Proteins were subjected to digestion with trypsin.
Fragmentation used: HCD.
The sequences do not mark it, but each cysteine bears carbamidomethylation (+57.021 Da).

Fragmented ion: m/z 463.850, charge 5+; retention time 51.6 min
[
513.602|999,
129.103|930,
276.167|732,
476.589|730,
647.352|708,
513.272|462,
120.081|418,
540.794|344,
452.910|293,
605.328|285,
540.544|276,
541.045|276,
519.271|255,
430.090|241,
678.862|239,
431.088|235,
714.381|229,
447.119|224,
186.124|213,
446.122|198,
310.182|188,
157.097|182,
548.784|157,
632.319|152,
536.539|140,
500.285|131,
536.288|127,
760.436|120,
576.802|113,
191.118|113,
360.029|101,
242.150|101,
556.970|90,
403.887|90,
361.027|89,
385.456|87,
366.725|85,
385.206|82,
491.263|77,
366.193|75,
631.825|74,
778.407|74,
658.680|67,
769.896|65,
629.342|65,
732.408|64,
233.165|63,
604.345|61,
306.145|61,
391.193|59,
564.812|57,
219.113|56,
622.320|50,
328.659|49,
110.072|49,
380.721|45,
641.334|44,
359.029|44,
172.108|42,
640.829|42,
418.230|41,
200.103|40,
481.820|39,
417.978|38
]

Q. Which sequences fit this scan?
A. GVGKSAFLQAFLGRGLGHQDTR (confidence 90%)

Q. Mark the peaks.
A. 110.072 is immonium H, 120.081 is immonium F, 129.103 is a2, 157.097 is b2, 172.108 is int(QA-CO), 186.124 is a3, 191.118 is int(AF-CO), 200.103 is int(QA), 219.113 is int(AF), 242.150 is int(LQ), 276.167 is y2, 306.145 is int(SAF), 328.659 is y5 2+, 366.193 is y10 3+, 380.721 is b8 2+, 391.193 is y3, 403.887 is y11 3+, 452.910 is y12 3+, 476.589 is y13 3+, 500.285 is b6, 519.271 is y14 3+, 548.784 is y10 2+, 556.970 is y15 3+, 605.328 is y11 2+, 629.342 is b7-H2O, 647.352 is b7, 658.680 is y18 3+, 678.862 is y12 2+, 714.381 is y13 2+, 760.436 is b8, 769.896 is y14-NH3 2+, 778.407 is y14 2+

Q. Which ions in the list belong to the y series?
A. y2, y3, y5, y10, y11, y12, y13, y14, y15 and y18.

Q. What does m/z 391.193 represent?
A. The ion at m/z 391.193 is y3, corresponding to the last 3 residues (DTR), charge 1+.